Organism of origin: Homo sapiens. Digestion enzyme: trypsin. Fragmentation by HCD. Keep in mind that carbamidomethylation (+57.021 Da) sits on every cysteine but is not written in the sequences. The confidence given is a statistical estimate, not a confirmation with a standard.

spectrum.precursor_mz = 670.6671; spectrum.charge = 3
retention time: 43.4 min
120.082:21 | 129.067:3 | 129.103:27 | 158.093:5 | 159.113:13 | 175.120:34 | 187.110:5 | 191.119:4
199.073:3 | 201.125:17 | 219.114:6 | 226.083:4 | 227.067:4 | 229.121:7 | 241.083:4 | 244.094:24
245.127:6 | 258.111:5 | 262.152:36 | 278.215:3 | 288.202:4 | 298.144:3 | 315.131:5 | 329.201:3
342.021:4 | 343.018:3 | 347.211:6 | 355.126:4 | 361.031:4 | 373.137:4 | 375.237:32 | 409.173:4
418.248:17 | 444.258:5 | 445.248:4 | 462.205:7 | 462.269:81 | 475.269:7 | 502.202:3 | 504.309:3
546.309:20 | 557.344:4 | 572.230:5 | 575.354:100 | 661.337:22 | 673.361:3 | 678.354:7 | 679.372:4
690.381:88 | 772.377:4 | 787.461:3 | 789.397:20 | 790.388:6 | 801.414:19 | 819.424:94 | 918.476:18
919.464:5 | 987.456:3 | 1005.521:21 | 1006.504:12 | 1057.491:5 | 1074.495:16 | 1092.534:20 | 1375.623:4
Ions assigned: 175.12 is y1 +R; 262.15 is y2 +S; 375.24 is y3 +L; 462.27 is y4 +S; 575.35 is y5 +L; 690.38 is y6 +D; 819.42 is y7 +E; 1005.52 is y9 +SV; 347.21 is b3 +KAF; 418.25 is b4 +A; 475.27 is b5 +G; 546.31 is b6 +A; 661.34 is b7 +D; 789.40 is b8 +Q; 158.09 is y1-NH3; 245.13 is y2-NH3; 444.26 is y4-H2O; 445.25 is y4-NH3; 557.34 is y5-H2O; 673.36 is y6-NH3; 801.41 is y7-H2O; 329.20 is b3-H2O; 987.46 is b10-H2O; 1074.50 is b11-H2O; 129.07 is int(AG); 159.11 is int(SV-CO); 187.11 is int(SV); 191.12 is int(AF-CO); 201.13 is int(LS); 219.11 is int(AF); 229.12 is int(VE); 244.09 is int(DQ); 258.11 is int(QE); 315.13 is int(ADQ); 355.13 is int(DQE-H2O); 373.14 is int(DQE); 120.08 is F immonium
Proposed sequence: KAFAGADQESSVEDLSLSR
Match confidence: almost certain, 99%
PTMs: none
Chemical formula: C84H136N24O33
Calculated mass: 2008.9702 Da
Explained intensity: 82%
From protein: Serine/threonine-protein kinase ULK4 (ULK4, Q96C45)
Protein positions: 282-300
Neutral mass: 2008.979 Da
Residues whose order the peaks leave open: K1-F3, E9-S10, S11-V12